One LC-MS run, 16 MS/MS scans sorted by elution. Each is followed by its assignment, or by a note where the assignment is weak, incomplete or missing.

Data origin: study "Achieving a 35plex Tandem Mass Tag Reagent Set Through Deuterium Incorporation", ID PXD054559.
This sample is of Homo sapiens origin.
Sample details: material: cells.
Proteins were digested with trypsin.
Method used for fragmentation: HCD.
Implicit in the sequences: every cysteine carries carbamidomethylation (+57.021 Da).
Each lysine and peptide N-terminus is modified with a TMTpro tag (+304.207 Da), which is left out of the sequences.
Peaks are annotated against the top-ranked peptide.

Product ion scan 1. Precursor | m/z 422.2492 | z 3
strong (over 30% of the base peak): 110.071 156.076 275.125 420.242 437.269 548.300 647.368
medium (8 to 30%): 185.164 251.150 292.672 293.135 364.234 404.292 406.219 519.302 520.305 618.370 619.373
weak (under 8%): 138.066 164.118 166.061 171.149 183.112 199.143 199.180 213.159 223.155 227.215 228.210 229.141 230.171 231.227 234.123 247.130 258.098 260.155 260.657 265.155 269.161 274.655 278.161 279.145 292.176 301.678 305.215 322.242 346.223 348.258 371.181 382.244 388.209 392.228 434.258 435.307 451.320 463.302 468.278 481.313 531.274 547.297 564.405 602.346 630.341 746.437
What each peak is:
m/z 156.076: y1
m/z 293.135: y2
m/z 406.219: y3
m/z 519.302: y4
m/z 260.155: y4(2+)
m/z 618.370: y5
m/z 420.242: b1
m/z 548.300: b2
m/z 647.368: b3
m/z 746.437: b4
m/z 138.066: y1-H2O
m/z 275.125: y2-H2O
m/z 388.209: y3-H2O
m/z 531.274: b2-NH3
m/z 630.341: b3-NH3
m/z 520.305: a2
m/z 619.373: a3
m/z 171.149: internal-VV-CO
m/z 185.164: internal-VI-CO
m/z 199.143: internal-VV
m/z 213.159: internal-VI
m/z 223.155: internal-LH-CO
m/z 251.150: internal-LH
m/z 364.234: internal-ILH
m/z 463.302: internal-VILH
m/z 110.071: imm. H
m/z 305.215: intact tag
ID: DQVVILHH
Assignment confidence: 99%
PTMs: only the fixed ones
Explained intensity: 79%
Bonds covered: 7 of 7
Source protein: RNA cytidine acetyltransferase (NAT10, Q9H0A0)
Protein positions: 35-42
Organism: Homo sapiens

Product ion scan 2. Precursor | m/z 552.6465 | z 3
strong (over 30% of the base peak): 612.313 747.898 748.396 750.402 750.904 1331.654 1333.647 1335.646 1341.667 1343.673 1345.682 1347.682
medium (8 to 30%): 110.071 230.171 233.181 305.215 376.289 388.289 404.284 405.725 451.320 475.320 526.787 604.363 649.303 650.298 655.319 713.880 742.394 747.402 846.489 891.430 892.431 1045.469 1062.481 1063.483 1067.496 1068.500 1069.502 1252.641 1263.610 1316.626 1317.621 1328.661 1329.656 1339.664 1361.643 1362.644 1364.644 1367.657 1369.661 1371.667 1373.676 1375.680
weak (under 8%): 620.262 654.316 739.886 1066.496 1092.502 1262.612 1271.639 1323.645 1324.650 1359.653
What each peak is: nothing assigned
ID: none found

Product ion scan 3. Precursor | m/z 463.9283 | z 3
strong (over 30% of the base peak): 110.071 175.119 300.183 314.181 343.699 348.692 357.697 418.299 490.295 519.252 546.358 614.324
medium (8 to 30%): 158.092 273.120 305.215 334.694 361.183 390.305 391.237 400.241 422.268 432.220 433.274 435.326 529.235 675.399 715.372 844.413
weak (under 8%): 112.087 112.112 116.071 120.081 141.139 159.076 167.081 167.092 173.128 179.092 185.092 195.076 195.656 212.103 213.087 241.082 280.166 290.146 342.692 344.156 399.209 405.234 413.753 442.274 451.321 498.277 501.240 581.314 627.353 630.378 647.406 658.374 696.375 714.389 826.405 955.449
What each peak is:
m/z 175.119: y1
m/z 290.146: y2
m/z 361.183: y3
m/z 432.220: y4
m/z 519.252: y5
m/z 715.372: y7
m/z 844.413: y8
m/z 418.299: b1
m/z 546.358: b2
m/z 675.399: b3
m/z 158.092: y1-NH3
m/z 273.120: y2-NH3
m/z 344.156: y3-NH3
m/z 501.240: y5-H2O
m/z 614.324: y6-H2O
m/z 826.405: y8-H2O
m/z 955.449: y9-NH3
m/z 658.374: b3-NH3
m/z 390.305: a1
m/z 647.406: a3
m/z 112.087: imm. R-NH3
m/z 305.215: intact tag
ID: LQET(-18.01)LSAADR
Assignment confidence: 45%
Close rivals: LQETLS(-18.01)AADR, 25%; another sequence or form, 30%
Too few site-determining ions to place the modification firmly.

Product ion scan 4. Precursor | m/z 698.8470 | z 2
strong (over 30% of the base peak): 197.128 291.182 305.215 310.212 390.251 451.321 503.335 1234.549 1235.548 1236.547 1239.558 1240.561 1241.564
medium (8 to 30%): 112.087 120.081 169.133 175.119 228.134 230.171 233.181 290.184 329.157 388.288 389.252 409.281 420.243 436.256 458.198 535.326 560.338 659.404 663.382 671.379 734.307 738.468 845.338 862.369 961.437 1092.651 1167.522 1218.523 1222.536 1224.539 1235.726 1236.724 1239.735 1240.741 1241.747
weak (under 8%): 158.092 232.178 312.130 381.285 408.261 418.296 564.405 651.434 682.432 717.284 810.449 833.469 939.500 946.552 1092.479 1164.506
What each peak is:
m/z 175.119: y1
m/z 329.157: y3
m/z 458.198: y4
m/z 734.307: y6
m/z 862.369: y7
m/z 961.437: y8
m/z 436.256: b1
m/z 535.326: b2
m/z 663.382: b3
m/z 810.449: b4
m/z 939.500: b5
m/z 158.092: y1-NH3
m/z 312.130: y3-NH3
m/z 717.284: y6-NH3
m/z 845.338: y7-NH3
m/z 408.261: a1
m/z 112.087: imm. R-NH3
m/z 120.081: imm. F
m/z 305.215: intact tag
ID: MVQFEEN(-17.03)GR
Assignment confidence: 75%
Close rivals: another sequence or form, 25%

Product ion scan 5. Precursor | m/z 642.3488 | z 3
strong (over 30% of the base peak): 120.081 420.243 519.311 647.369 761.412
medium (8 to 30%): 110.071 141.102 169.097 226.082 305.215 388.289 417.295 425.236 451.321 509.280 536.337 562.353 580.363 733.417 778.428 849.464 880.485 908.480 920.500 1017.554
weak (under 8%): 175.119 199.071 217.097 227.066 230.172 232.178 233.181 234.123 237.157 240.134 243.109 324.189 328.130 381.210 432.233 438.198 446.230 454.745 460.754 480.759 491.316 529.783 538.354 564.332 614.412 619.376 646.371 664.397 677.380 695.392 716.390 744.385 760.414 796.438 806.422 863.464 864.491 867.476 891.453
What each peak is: nothing assigned
ID: not identified

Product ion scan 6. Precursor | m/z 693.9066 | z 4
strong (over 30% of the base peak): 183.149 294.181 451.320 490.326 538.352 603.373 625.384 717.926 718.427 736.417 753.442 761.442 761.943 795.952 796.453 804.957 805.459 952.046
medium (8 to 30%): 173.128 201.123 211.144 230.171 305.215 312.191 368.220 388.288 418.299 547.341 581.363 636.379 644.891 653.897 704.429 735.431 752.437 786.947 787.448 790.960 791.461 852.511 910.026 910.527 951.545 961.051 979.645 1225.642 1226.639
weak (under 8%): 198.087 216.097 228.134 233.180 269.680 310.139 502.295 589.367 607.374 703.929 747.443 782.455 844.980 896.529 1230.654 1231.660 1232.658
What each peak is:
m/z 451.320: y1
m/z 538.352: y2
m/z 269.680: y2(2+)
m/z 625.384: y3
m/z 753.442: y4
m/z 852.511: y5
m/z 418.299: b1
m/z 547.341: b2
m/z 979.645: b3
m/z 490.326: b3(2+)
m/z 603.373: b5(2+)
m/z 653.897: b6(2+)
m/z 717.926: b7(2+)
m/z 761.442: b8(2+)
m/z 804.957: b9(2+)
m/z 910.026: b11(2+)
m/z 607.374: y3-H2O
m/z 735.431: y4-H2O
m/z 736.417: y4-NH3
m/z 368.220: y4-H2O(2+)
m/z 644.891: b6-H2O(2+)
m/z 752.437: b8-H2O(2+)
m/z 795.952: b9-H2O(2+)
m/z 951.545: b12-H2O(2+)
m/z 952.046: b12-NH3(2+)
m/z 173.128: internal-TV-CO
m/z 183.149: internal-PI-CO
m/z 198.087: internal-QS-H2O
m/z 201.123: internal-TV
m/z 211.144: internal-PI
m/z 216.097: internal-QS
m/z 228.134: internal-VQ
m/z 294.181: internal-PIT-H2O
m/z 312.191: internal-PIT
m/z 305.215: intact tag
m/z 718.427: b7(2+) isotope
m/z 761.943: b8(2+) isotope
m/z 796.453: b9-H2O(2+) isotope
m/z 805.459: b9(2+) isotope
m/z 910.527: b11(2+) isotope
ID: LEKPETQSSPITVQSSK at M+1
Assignment confidence: 99%
PTMs: only the fixed ones
Explained intensity: 85%
Bonds covered: 14 of 16
Source protein: Integrator complex subunit 12 (INTS12, Q96CB8)
Protein positions: 120-136
Organism: Homo sapiens

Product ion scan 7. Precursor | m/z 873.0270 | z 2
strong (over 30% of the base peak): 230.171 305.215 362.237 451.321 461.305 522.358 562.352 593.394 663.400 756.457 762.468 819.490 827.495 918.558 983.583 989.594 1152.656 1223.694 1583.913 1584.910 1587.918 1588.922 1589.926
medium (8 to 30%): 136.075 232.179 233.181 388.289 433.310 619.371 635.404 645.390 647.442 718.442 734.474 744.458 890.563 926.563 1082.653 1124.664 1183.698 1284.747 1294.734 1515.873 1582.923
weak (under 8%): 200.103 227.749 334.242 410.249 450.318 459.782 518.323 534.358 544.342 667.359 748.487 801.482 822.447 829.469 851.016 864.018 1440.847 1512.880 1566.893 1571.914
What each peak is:
m/z 451.321: y1
m/z 522.358: y2
m/z 593.394: y3
m/z 756.457: y4
m/z 827.495: y5
m/z 926.563: y6
m/z 983.583: y7
m/z 1082.653: y8
m/z 1183.698: y9
m/z 1284.747: y10
m/z 362.237: b1
m/z 461.305: b2
m/z 562.352: b3
m/z 663.400: b4
m/z 762.468: b5
m/z 819.490: b6
m/z 918.558: b7
m/z 989.594: b8
m/z 1152.656: b9
m/z 1223.694: b10
m/z 1294.734: b11
m/z 544.342: b3-H2O
m/z 645.390: b4-H2O
m/z 744.458: b5-H2O
m/z 801.482: b6-H2O
m/z 334.242: a1
m/z 433.310: a2
m/z 534.358: a3
m/z 635.404: a4
m/z 734.474: a5
m/z 890.563: a7
m/z 1124.664: a9
m/z 864.018: prec-H2O(2+)
m/z 136.075: imm. Y
m/z 305.215: intact tag
ID: GVTTVGVAYAAK
Assignment confidence: 99%
PTMs: only the fixed ones
Explained intensity: 77%
Bonds covered: 11 of 11

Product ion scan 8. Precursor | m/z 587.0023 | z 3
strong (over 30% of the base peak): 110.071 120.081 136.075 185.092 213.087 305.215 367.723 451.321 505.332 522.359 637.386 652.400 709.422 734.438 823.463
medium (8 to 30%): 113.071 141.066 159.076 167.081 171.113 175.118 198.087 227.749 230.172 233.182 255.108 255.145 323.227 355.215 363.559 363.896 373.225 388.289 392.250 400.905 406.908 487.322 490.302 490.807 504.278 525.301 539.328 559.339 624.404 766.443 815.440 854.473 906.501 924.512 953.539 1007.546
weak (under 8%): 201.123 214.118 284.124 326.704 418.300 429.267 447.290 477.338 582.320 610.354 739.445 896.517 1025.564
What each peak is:
m/z 451.321: y1
m/z 522.359: y2
m/z 637.386: y3
m/z 734.438: y4
m/z 367.723: y4(2+)
m/z 392.250: b1
m/z 505.332: b2
m/z 652.400: b3
m/z 709.422: b4
m/z 766.443: b5
m/z 823.463: b6
m/z 924.512: b7
m/z 1025.564: b8
m/z 487.322: b2-H2O
m/z 906.501: b7-H2O
m/z 1007.546: b8-H2O
m/z 477.338: a2
m/z 624.404: a3
m/z 896.517: a7
m/z 141.066: internal-GT-H2O
m/z 159.076: internal-GT
m/z 185.092: internal-PD-CO
m/z 213.087: internal-PD
m/z 284.124: internal-PDA
m/z 120.081: imm. F
m/z 305.215: intact tag
ID: SLFGGGTTPDAK
Assignment confidence: 99%
PTMs: only the fixed ones
Explained intensity: 65%
Bonds covered: 11 of 11
Source protein: Hypoxia up-regulated protein 1 (HYOU1, Q9Y4L1)
Protein positions: 583-594
Organism: Homo sapiens

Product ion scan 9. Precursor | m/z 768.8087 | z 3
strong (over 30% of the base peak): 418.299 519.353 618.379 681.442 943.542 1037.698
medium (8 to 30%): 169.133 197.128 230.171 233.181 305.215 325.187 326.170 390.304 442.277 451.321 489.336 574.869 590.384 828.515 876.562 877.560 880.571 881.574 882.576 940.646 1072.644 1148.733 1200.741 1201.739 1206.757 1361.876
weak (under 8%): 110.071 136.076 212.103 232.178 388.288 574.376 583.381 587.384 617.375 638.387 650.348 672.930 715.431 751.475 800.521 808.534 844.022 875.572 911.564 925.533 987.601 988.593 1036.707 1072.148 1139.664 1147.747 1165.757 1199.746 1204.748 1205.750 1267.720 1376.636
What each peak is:
m/z 451.321: y1
m/z 940.646: y3
m/z 1037.698: y4
m/z 519.353: y4(2+)
m/z 1165.757: y5
m/z 583.381: y5(2+)
m/z 1361.876: y7
m/z 681.442: y7(2+)
m/z 844.022: y10(2+)
m/z 418.299: b1
m/z 489.336: b2
m/z 618.379: b3
m/z 715.431: b4
m/z 828.515: b5
m/z 943.542: b6
m/z 1139.664: b8
m/z 1267.720: b9
m/z 1148.733: y5-NH3
m/z 574.869: y5-NH3(2+)
m/z 672.930: y7-NH3(2+)
m/z 925.533: b6-H2O
m/z 390.304: a1
m/z 590.384: a3
m/z 800.521: a5
m/z 169.133: internal-PV-CO
m/z 197.128: internal-PV
m/z 325.187: internal-PVQ
m/z 326.170: internal-PLD
m/z 587.384: internal-PGK
m/z 650.348: internal-PLDPVQ
m/z 911.564: internal-PVQPGK
m/z 305.215: intact tag
ID: LAEPLDPVQPGKK
Assignment confidence: 99%
PTMs: only the fixed ones
Explained intensity: 73%
Bonds covered: 10 of 12
Source protein: Cytoplasmic aconitate hydratase (ACO1, P21399)
Protein positions: 8-20
Organism: Homo sapiens

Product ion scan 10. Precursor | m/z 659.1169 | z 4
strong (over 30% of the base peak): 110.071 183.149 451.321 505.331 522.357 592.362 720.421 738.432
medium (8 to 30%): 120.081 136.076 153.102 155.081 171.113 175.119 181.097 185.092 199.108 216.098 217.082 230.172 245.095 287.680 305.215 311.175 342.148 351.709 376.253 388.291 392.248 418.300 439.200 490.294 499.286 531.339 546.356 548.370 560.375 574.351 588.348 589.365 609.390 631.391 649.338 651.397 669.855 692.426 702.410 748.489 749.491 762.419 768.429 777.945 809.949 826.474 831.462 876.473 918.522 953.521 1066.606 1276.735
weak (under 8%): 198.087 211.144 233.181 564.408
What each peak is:
m/z 451.321: y1
m/z 522.357: y2
m/z 651.397: y3
m/z 738.432: y4
m/z 953.521: y6
m/z 1066.606: y7
m/z 1276.735: y9
m/z 392.248: b1
m/z 505.331: b2
m/z 592.362: b3
m/z 720.421: b4
m/z 918.522: b6
m/z 574.351: b3-H2O
m/z 702.410: b4-H2O
m/z 692.426: a4
m/z 171.113: internal-PT-CO
m/z 181.097: internal-PT-H2O
m/z 183.149: internal-PI-CO
m/z 198.087: internal-SQ-H2O
m/z 199.108: internal-PT
m/z 211.144: internal-PI
m/z 216.098: internal-SQ
m/z 217.082: internal-SE
m/z 245.095: internal-PM(+15.99)
m/z 342.148: internal-PPM(+15.99)
m/z 439.200: internal-PPPM(+15.99)
m/z 649.338: internal-PPPM(+15.99)PI
m/z 305.215: intact tag
ID: SLSQPTPPPM(+15.99)PILSQSEAK at M+1
Assignment confidence: 90%
PTMs: oxidation on M10
Explained intensity: 63%
Bonds covered: 12 of 18
Source protein: Microtubule-actin cross-linking factor 1, isoforms 6/7 (MACF1, O94854)
Protein positions: 3094-3112
Organism: Homo sapiens

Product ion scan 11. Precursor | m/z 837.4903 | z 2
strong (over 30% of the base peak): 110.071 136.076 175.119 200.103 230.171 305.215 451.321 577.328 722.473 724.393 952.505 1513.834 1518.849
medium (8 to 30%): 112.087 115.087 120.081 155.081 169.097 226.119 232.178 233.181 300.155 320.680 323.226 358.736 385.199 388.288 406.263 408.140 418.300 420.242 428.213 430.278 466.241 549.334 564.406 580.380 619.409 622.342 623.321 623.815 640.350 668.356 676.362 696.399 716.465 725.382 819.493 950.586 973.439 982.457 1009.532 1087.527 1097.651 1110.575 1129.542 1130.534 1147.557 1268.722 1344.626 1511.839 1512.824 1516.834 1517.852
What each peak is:
m/z 451.321: y1
m/z 564.406: y2
m/z 722.473: y4
m/z 950.586: y6
m/z 1097.651: y7
m/z 549.334: y7(2+)
m/z 1268.722: y9
m/z 406.263: b1
m/z 577.328: b3
m/z 724.393: b4
m/z 952.505: b6
m/z 1009.532: b7
m/z 1110.575: b8
m/z 819.493: y5-H2O
m/z 696.399: a4
m/z 120.081: imm. F
m/z 305.215: intact tag
ID: TGNFLDGTLK
Assignment confidence: 99%
PTMs: only the fixed ones
Explained intensity: 37%
Bonds covered: 7 of 9
Source protein: Galactose mutarotase (GALM, Q96C23)
Protein positions: 282-291
Organism: Homo sapiens

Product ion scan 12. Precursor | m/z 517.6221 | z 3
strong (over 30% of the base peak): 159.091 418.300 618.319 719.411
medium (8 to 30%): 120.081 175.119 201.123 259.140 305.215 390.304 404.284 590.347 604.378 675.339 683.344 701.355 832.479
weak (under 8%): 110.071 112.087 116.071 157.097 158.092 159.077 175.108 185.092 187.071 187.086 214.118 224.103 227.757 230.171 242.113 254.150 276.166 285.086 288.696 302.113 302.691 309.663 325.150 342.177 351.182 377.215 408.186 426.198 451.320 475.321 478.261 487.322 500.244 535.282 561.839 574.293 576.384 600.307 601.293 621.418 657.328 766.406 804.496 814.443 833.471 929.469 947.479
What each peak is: nothing assigned
ID: no confident match

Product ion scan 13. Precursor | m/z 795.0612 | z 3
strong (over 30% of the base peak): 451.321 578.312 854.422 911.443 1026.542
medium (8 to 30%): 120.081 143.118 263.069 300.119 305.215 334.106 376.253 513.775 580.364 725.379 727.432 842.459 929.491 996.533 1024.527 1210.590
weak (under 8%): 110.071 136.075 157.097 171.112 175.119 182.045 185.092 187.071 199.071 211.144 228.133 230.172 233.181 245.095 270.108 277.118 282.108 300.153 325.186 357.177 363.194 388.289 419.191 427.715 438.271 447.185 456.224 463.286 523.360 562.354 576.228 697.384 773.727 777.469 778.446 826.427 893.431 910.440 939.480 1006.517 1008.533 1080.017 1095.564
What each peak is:
m/z 451.321: y1
m/z 580.364: y2
m/z 727.432: y3
m/z 842.459: y4
m/z 929.491: y5
m/z 1026.542: y6
m/z 513.775: y6(2+)
m/z 376.253: b1
m/z 463.286: b2
m/z 578.312: b3
m/z 725.379: b4
m/z 854.422: b5
m/z 911.443: b6
m/z 1024.527: b7
m/z 1095.564: b8
m/z 1210.590: b9
m/z 562.354: y2-H2O
m/z 1008.533: y6-H2O
m/z 893.431: b6-H2O
m/z 1006.517: b7-H2O
m/z 697.384: a4
m/z 826.427: a5
m/z 996.533: a7
m/z 773.727: prec-CH4SO(3+)
m/z 143.118: internal-GI-CO
m/z 157.097: internal-PS-CO
m/z 171.112: internal-GI
m/z 185.092: internal-PS
m/z 187.071: internal-EG
m/z 245.095: internal-M(+15.99)P
m/z 263.069: internal-DM(+15.99)
m/z 277.118: internal-FE
m/z 282.108: internal-PSD-H2O
m/z 300.119: internal-PSD
m/z 334.106: internal-ADM(+15.99)
m/z 357.177: internal-GIAD
m/z 447.185: internal-PSDF
m/z 576.228: internal-PSDFE
m/z 120.081: imm. F
m/z 305.215: intact tag
ID: ASDFEGIADM(+15.99)PSDFEK
Assignment confidence: 99%
PTMs: oxidation on M10
Explained intensity: 85%
Bonds covered: 15 of 15
Source protein: 5'-3' exoribonuclease 2 (XRN2, Q9H0D6)
Protein positions: 572-587
Organism: Homo sapiens

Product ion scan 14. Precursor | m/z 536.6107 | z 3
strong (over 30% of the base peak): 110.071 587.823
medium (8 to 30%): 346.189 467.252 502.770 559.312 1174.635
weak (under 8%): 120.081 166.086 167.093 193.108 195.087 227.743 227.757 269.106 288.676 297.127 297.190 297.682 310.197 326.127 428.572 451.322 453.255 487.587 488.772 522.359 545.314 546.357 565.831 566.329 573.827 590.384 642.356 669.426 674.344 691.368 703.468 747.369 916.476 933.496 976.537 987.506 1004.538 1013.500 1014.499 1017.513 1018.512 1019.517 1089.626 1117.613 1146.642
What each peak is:
m/z 166.086: y1
m/z 297.127: y2
m/z 288.676: b2(2+)
m/z 691.368: b3
m/z 346.189: b3(2+)
m/z 933.496: b5
m/z 467.252: b5(2+)
m/z 1004.538: b6
m/z 502.770: b6(2+)
m/z 1117.613: b7
m/z 559.312: b7(2+)
m/z 1174.635: b8
m/z 587.823: b8(2+)
m/z 674.344: b3-NH3
m/z 916.476: b5-NH3
m/z 987.506: b6-NH3
m/z 976.537: a6
m/z 1089.626: a7
m/z 1146.642: a8
m/z 167.093: internal-GH-CO
m/z 195.087: internal-GH
m/z 269.106: internal-HM
m/z 326.127: internal-GHM
m/z 110.071: imm. H
m/z 120.081: imm. F
ID: RDDLEALGHMF
Assignment confidence: 99%
PTMs: only the fixed ones
Explained intensity: 78%
Bonds covered: 8 of 10

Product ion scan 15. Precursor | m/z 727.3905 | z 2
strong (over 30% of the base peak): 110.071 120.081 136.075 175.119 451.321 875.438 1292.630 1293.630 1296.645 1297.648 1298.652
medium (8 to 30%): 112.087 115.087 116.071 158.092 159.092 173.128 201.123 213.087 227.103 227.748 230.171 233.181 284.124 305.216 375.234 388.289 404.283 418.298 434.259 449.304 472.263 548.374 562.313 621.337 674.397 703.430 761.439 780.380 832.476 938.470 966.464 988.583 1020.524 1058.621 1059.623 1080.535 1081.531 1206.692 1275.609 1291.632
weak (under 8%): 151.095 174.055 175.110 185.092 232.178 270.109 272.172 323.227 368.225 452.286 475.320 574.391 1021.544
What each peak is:
m/z 175.119: y1
m/z 375.234: y3
m/z 674.397: y5
m/z 1020.524: y7
m/z 434.259: b1
m/z 562.313: b2
m/z 780.380: b3
m/z 966.464: b4
m/z 158.092: y1-NH3
m/z 875.438: y6-NH3
m/z 938.470: a4
m/z 112.087: imm. R-NH3
m/z 159.092: imm. W
m/z 305.216: intact tag
ID: EQW(+31.99)WLSLR
Assignment confidence: 90%
PTMs: dioxidation on W3
Explained intensity: 23%
Bonds covered: 6 of 7
Source protein: ATP-dependent 6-phosphofructokinase, liver type (PFKL, P17858)
Protein positions: 738-745
Organism: Homo sapiens

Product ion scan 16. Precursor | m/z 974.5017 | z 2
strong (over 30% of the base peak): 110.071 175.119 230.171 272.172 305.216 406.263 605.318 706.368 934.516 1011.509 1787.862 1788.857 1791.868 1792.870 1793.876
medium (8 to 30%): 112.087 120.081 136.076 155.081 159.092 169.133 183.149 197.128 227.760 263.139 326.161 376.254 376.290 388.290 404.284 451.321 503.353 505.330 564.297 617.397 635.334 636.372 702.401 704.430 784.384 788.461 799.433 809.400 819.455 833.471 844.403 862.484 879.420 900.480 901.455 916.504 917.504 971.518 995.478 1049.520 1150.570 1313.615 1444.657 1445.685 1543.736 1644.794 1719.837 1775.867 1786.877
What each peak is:
m/z 263.139: y2
m/z 605.318: y4
m/z 406.263: b1
m/z 505.330: b2
m/z 636.372: b3
m/z 799.433: b4
m/z 900.480: b5
m/z 971.518: b6
m/z 112.087: imm. R-NH3
m/z 120.081: imm. F
m/z 136.076: imm. Y
m/z 159.092: imm. W
m/z 305.216: intact tag
ID: TVMYTAVGSEWRPF
Assignment confidence: 99%
PTMs: only the fixed ones
Explained intensity: 21%
Bonds covered: 8 of 13
Source protein: Mitochondrial chaperone BCS1 (BCS1L, Q9Y276)
Protein positions: 166-179
Organism: Homo sapiens